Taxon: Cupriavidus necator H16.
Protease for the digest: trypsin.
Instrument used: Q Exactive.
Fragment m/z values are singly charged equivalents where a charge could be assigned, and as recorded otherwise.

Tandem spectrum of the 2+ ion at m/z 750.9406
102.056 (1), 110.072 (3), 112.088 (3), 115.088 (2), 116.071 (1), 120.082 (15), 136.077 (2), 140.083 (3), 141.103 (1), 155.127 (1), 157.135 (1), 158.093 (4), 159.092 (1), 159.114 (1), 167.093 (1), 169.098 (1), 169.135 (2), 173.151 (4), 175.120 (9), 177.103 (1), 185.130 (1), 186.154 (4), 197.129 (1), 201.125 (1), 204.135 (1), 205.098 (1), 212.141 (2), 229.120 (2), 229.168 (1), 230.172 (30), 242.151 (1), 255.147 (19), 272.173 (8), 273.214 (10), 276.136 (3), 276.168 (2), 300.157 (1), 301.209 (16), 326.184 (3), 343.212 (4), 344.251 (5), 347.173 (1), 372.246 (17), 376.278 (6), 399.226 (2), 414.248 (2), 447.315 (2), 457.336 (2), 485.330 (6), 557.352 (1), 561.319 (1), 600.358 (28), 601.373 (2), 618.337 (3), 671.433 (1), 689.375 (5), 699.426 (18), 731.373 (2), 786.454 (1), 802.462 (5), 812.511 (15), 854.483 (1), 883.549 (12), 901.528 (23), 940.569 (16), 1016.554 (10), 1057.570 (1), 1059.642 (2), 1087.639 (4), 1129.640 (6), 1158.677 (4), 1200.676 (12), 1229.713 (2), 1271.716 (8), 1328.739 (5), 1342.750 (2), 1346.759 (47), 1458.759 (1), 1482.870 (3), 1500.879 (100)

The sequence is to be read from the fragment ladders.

The precursor has m/z 750.9406 and charge 2+, which gives a neutral mass of 1499.867 Da.

Take water plus a proton (19.018) as the start and read the y series from the C-terminus:
y1 175.120: +156.102 = R
y2 272.173: +97.053 = P
y3 343.212: +71.039 = A
y4 414.248: +71.036 = A
y5 561.319: +147.071 = F
y6 618.337: +57.018 = G
y7 689.375: +71.038 = A
y8 802.462: +113.087 = L/I
y9 901.528: +99.066 = V
y10 1016.554: +115.026 = D
y11 1129.640: +113.086 = L/I
y12 1200.676: +71.036 = A
The last y ion falls 300.20 short of MH+, which corresponds to A with the terminal +229.16

b ladder as read from the N-terminus, with a proton (1.007) as the base:
b1 301.209: +300.202 = A with the terminal +229.16
b2 372.246: +71.037 = A
b3 485.330: +113.084 = L/I
b4 600.358: +115.028 = D
b5 699.426: +99.068 = V
b6 812.511: +113.085 = L/I
b7 883.549: +71.038 = A
b8 940.569: +57.020 = G
b9 1087.639: +147.070 = F
b10 1158.677: +71.038 = A
b11 1229.713: +71.036 = A
The whole peptide (MH+ - H2O) lies 253.15 above the last b ion, matching a gap that may be P + R (this step gives no order)

Calculated mass 1499.866 Da; matched peptide [TMT6plex]-AAIDVLAGFAAPR. Telling L from I takes more than these masses.

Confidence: confident, 99%
Explained peaks: 112.088 imm R-NH3 | 120.082 imm F | 141.103 internal AP-CO | 157.135 internal AI-CO | 158.093 y1-NH3+ | 169.098 internal AP | 175.120 y1+ | 177.103 internal GF-CO | 185.130 internal AI | 201.125 internal ID-CO | 205.098 internal GF | 229.120 internal ID | 230.172 intact tag | 242.151 internal LAG | 255.147 y2-NH3+ | 272.173 y2+ | 273.214 a1+ | 276.136 internal AGF | 300.157 internal AID | 301.209 b1+ | 326.184 y3-NH3+ | 343.212 y3+ | 344.251 a2+ | 347.173 internal AGFA | 372.246 b2+ | 399.226 internal AIDV | 414.248 y4+ | 457.336 a3+ | 485.330 b3+ | 561.319 y5+ | 600.358 b4+ | 618.337 y6+ | 671.433 a5+ | 689.375 y7+ | 699.426 b5+ | 802.462 y8+ | 812.511 b6+ | 883.549 b7+ | 901.528 y9+ | 940.569 b8+ | 1016.554 y10+ | 1059.642 a9+ | 1087.639 b9+ | 1129.640 y11+ | 1158.677 b10+ | 1200.676 y12+ | 1229.713 b11+ | 1500.879 prec+